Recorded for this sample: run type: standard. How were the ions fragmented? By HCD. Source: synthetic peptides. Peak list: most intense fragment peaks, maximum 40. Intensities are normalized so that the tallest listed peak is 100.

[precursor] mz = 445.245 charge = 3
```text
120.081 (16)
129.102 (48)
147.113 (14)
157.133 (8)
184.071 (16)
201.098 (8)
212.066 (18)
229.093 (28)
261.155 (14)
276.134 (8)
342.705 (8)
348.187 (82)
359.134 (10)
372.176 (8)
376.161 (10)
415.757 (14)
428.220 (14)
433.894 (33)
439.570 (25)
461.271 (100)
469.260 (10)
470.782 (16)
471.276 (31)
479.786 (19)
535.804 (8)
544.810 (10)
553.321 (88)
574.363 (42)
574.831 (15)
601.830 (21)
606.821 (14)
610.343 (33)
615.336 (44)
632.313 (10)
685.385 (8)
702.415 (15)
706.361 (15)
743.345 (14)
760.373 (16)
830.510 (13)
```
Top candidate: NNFQKQLLSNK
Probability: 99%
Modifications: none | Calculated mass: 1332.7150 Da | Share of listed intensity explained: 76% | Backbone bonds with an ion: 10 of 10 | Order not shown by the fragments: none
Ion assignments:
```text
120.081 (16) = immonium F
129.102 (48) = y1-H2O
147.113 (14) = y1
157.133 (8) = unknown
184.071 (16) = unknown
201.098 (8) = a2
212.066 (18) = b2-NH3
229.093 (28) = b2
261.155 (14) = y2
276.134 (8) = internal FQ
342.705 (8) = y6-H2O(2+)
348.187 (82) = y3
359.134 (10) = b3-NH3
372.176 (8) = b6-NH3(2+)
376.161 (10) = b3
415.757 (14) = y7(2+)
428.220 (14) = unknown
433.894 (33) = unknown
439.570 (25) = precursor-NH3(3+)
461.271 (100) = y4
469.260 (10) = unknown
470.782 (16) = y8-H2O(2+)
471.276 (31) = y8-NH3(2+)
479.786 (19) = y8(2+)
535.804 (8) = unknown
544.810 (10) = y9-NH3(2+)
553.321 (88) = y9(2+)
574.363 (42) = unknown
574.831 (15) = unknown
601.830 (21) = y10-NH3(2+)
606.821 (14) = unknown
610.343 (33) = y10(2+)
615.336 (44) = unknown
632.313 (10) = b5
685.385 (8) = y6-NH3
702.415 (15) = y6
706.361 (15) = unknown
743.345 (14) = b6-NH3
760.373 (16) = b6
830.510 (13) = y7
```